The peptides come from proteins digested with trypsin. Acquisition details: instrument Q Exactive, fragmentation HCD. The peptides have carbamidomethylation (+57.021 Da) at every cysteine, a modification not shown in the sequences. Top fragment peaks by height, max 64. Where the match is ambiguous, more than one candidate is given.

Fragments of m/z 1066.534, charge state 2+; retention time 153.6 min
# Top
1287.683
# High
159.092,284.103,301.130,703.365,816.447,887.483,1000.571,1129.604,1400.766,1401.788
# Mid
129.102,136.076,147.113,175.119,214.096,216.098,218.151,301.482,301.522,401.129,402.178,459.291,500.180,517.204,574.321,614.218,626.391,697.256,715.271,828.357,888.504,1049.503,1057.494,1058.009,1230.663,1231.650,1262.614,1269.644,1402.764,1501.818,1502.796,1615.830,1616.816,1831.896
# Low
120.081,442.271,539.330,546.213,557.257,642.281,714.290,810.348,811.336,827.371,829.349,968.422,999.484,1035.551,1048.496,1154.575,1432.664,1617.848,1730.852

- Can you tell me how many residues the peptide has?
  A total of 19 residues.

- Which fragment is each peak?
    147.113 y1
  218.151 y2
  459.291 y4
  574.321 y5
  703.365 y6
  816.447 y7
  887.483 y8
  1000.571 y9
  1129.604 y10
  1230.663 y11
  1287.683 y12
  1400.766 y13
  1501.818 y14
  301.130 b2
  402.178 b3
  517.204 b4
  129.102 y1-H2O
  442.271 y4-NH3
  284.103 b2-NH3
  500.180 b4-NH3
  614.218 b5-NH3
  714.290 b6-H2O
  715.271 b6-NH3
  827.371 b7-H2O
  828.357 b7-NH3
  1058.009 p-NH3(2+)
  216.098 internal-NT
  159.092 Imm-W

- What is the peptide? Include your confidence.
  WNTDNTLGTEIAIEDQIAK 0.99